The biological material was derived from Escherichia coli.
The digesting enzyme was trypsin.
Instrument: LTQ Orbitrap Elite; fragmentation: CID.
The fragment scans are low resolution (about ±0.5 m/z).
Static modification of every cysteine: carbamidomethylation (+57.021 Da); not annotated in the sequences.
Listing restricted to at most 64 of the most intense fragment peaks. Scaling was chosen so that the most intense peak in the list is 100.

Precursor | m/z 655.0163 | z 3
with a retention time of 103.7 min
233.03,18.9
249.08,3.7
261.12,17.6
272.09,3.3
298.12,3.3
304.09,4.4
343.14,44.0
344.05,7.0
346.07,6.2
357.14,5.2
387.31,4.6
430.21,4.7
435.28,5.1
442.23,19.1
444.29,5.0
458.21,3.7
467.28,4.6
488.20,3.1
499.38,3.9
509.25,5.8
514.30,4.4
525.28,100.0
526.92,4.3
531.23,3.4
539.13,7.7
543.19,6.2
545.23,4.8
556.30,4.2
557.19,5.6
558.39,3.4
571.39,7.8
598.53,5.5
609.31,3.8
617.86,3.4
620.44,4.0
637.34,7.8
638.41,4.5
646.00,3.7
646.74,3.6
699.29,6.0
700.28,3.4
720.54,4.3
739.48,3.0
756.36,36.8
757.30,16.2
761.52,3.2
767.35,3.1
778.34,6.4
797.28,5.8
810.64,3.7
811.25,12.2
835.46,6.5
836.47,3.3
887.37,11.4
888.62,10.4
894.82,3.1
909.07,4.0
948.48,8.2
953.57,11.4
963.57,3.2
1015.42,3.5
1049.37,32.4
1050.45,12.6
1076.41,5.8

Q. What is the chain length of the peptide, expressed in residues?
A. Length: 17 residues.

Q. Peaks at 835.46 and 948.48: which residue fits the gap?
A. The gap comes to 113.02. The residue that fits is leucine or isoleucine (L/I), residue mass 113.08.

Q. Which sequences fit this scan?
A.
1. VEKVTDYLQMGQEVPVK - 99%

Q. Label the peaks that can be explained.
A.
- 343.14: y3+
- 756.36: y7+
- 442.23: y4+
- 757.30: y7+ isotope
- 811.25: b14++
- 887.37: y8+
- 948.48: b8+
- 571.39: y5+
- 835.46: b7+
- 699.29: y6+
- 1076.41: b9+
- 557.19: b5+
- 357.14: b3+
- 444.29: y8++
- 909.07: b16++
- 1015.42: y9+
- 700.28: y6+ isotope
- 836.47: b7+ isotope

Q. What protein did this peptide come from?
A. Polyribonucleotide nucleotidyltransferase (pnp, Q8X9M3), residues 659 to 675.

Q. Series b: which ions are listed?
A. b3, b5, b7, b8, b9, b14 and b16.